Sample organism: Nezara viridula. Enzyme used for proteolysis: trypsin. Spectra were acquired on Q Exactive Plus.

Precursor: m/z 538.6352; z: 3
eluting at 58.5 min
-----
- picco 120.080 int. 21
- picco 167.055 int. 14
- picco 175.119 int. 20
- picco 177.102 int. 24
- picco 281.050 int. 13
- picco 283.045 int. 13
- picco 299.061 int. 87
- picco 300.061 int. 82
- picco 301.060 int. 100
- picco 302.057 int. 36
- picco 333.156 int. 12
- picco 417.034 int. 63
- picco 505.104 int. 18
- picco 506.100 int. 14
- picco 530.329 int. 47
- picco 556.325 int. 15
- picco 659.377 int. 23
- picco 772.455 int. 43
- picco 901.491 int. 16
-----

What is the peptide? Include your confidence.
GFQVAPLELEEILR (prob. 99%)

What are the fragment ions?
120.080: F immonium
175.119: y1+
177.102: a2+
333.156: b3+
530.329: y4+
556.325: y9++
659.377: y5+
772.455: y6+
901.491: y7+

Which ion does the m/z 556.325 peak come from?
Identity of m/z 556.325: y9++ - the last 9 residues (PLELEEILR), charge 2+.

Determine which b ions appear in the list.
b3.